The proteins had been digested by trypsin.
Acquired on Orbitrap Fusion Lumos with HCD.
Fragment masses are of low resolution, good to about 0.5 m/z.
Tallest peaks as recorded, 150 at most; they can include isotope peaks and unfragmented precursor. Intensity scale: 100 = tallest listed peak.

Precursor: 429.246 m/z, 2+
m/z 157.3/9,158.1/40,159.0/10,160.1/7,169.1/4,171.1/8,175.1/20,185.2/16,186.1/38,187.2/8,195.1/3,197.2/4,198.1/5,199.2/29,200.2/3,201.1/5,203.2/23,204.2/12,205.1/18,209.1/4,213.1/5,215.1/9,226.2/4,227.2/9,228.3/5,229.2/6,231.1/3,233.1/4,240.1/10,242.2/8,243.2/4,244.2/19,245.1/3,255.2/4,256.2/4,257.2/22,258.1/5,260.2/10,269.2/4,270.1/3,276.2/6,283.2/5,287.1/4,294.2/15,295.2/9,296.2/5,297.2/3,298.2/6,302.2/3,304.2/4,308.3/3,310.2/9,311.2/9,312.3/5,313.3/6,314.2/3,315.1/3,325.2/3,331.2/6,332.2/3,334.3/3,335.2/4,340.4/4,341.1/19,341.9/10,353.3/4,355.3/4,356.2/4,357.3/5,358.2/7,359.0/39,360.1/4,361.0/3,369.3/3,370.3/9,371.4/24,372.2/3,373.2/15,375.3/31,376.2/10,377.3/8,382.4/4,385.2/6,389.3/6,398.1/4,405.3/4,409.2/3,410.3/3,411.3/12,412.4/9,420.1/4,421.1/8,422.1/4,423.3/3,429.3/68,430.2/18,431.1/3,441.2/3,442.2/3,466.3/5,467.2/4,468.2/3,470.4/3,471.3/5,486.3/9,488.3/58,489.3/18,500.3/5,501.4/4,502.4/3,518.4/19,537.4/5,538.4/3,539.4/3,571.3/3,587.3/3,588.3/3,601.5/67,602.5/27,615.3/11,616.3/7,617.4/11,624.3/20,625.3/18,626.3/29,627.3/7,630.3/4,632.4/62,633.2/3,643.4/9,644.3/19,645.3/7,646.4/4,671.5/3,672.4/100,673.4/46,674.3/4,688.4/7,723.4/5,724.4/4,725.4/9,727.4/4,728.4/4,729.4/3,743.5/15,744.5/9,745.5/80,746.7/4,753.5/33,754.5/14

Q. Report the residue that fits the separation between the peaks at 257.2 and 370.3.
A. Spacing 113.1 -> leucine or isoleucine (L/I), residue mass 113.1.

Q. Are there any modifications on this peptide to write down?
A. No, none.

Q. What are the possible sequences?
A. NAALLAER - 0.98

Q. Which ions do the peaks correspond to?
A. 158.1 -> a2 | 169.1 -> b2-NH3 | 175.1 -> y1 | 186.1 -> b2 | 229.2 -> a3 | 240.1 -> b3-NH3 | 257.2 -> b3 | 304.2 -> y2 | 370.3 -> b4 | 375.3 -> y3 | 376.2 -> y3 isotope | 466.3 -> b5-NH3 | 470.4 -> y4-H2O | 488.3 -> y4 | 489.3 -> y4 isotope | 537.4 -> b6-NH3 | 601.5 -> y5 | 602.5 -> y5 isotope | 672.4 -> y6 | 673.4 -> y6 isotope | 743.5 -> y7 | 744.5 -> y7 isotope

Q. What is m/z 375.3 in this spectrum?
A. That's y3 at m/z 375.3, in other words the last 3 residues (AER), charge 1+.

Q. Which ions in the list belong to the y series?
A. y1, y2, y3, y4, y5, y6 and y7.

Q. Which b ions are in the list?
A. b2, b3 and b4.